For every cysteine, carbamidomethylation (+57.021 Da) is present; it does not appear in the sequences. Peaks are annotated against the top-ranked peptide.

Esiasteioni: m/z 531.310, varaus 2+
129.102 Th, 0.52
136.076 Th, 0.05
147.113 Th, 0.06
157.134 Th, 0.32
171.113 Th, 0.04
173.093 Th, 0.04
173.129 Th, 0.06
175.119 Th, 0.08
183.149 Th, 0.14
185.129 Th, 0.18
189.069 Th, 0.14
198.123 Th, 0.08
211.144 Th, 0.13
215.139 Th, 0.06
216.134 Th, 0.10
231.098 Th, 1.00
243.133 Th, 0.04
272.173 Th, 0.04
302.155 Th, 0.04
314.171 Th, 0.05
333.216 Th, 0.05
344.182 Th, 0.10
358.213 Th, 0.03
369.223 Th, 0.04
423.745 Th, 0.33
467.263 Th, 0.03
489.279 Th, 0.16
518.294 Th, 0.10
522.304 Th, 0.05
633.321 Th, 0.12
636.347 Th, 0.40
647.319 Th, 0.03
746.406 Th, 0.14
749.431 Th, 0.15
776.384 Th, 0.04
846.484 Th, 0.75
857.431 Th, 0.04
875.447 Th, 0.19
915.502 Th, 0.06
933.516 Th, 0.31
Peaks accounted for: 175.119: y1, 489.279: y4, 636.347: y5, 749.431: y6, 846.484: y7, 423.745: y7^2+, 933.516: y8, 467.263: y8^2+, 216.134: b2, 915.502: y8-H2O, 198.123: b2-H2O, 522.304: prec-H2O^2+, 358.213: internal PLF
Possible identities: {"KSPLFSVQR": "firm"}
Modifications: none; Chemical formula: C48H80N14O13; Monoisotopic mass: 1060.6029 Da; Explained intensity: 40%; Bond coverage: 6 of 8; Organism: Homo sapiens; Precursor neutral mass: 1060.605 Da; Residues whose order the peaks leave open: S6-Q8

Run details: The sample is from Homo sapiens. Fragmentation mode: HCD.